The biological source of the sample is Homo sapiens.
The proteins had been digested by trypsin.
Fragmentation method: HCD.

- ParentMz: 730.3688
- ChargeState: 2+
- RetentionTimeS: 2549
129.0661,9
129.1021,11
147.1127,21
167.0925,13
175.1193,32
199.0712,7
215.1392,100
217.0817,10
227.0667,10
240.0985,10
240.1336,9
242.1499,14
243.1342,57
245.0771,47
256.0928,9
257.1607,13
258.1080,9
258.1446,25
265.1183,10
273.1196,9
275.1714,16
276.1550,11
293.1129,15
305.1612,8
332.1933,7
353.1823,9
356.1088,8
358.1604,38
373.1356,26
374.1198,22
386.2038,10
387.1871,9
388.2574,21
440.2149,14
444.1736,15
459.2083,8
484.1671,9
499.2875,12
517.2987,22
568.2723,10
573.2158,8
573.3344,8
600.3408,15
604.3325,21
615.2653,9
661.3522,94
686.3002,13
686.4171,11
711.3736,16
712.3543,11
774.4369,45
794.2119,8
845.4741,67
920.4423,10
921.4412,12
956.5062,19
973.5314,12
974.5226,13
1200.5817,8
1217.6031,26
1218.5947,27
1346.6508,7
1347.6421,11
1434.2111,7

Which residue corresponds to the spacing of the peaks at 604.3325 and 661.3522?
The gap is 57.0197, which matches glycine (G), residue mass 57.0215.

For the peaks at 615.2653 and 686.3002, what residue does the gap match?
gap=71.0349; residue=alanine (A); residue mass=71.0371

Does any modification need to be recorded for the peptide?
Yes, the peptide has deamidation on Q10.

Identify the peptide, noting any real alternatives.
IEDEQALGSQ(deam)LQK (confident, 99%)

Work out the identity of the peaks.
129.1021 = y1-H2O; 147.1127 = y1; 199.0712 = int SQ(deam)-H2O; 215.1392 = a2; 217.0817 = int SQ(deam); 227.0667 = int ED-H2O; 240.0985 = int EQ-H2O; 242.1499 = int LQ; 243.1342 = b2; 245.0771 = int ED; 257.1607 = y2-H2O; 258.1080 = int EQ; 258.1446 = y2-NH3; 275.1714 = y2; 356.1088 = int EDE-H2O; 358.1604 = b3; 373.1356 = int DEQ; 374.1198 = int EDE; 387.1871 = int LGSQ(deam); 388.2574 = y3; 444.1736 = int DEQA; 499.2875 = y4-H2O; 517.2987 = y4; 604.3325 = y5; 615.2653 = b5; 661.3522 = y6; 686.3002 = b6; 774.4369 = y7; 845.4741 = y8; 956.5062 = y9-NH3; 973.5314 = y9; 1200.5817 = y11-NH3; 1217.6031 = y11; 1346.6508 = y12

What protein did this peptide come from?
Myosin-7 (MYH7, P12883), residues 1094 to 1106.